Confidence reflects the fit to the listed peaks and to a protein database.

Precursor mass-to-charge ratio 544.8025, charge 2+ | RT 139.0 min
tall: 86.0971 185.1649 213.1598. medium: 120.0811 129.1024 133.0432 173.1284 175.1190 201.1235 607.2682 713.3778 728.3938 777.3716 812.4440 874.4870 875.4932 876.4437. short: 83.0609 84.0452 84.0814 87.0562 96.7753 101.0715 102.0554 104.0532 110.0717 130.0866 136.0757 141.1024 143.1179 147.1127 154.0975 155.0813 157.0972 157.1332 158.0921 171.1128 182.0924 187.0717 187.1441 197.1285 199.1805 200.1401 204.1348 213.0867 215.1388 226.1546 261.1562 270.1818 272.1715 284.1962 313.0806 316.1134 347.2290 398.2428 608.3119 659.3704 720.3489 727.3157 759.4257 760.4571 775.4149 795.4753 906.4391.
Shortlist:
#1 LVVGLGM(+15.99)MPR | 70%
#2 LVVGLGMM(+15.99)PR | 25%
These differ only in where the modification sits.
Measured neutral mass: 1087.590 Da
Ions assigned (first sequence): 175.1190 is y1; 272.1715 is y2; 607.2682 is y5; 720.3489 is y6; 777.3716 is y7; 876.4437 is y8; 213.1598 is b2; 158.0921 is y1-NH3; 713.3778 is y7-CH4SO; 812.4440 is y8-CH4SO; 185.1649 is a2; 129.1024 is internal-VG-CO; 143.1179 is internal-GL-CO; 157.0972 is internal-VG; 171.1128 is internal-GL; 270.1818 is internal-VGL; 86.0971 is Imm-L/I; 104.0532 is Imm-M

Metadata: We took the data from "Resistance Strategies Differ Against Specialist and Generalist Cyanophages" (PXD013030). Experimental condition: organism: Synechococcus; treatment: cyanophage infection. Protein digestion was performed with trypsin. Mass spectrometer Q Exactive, fragmentation HCD.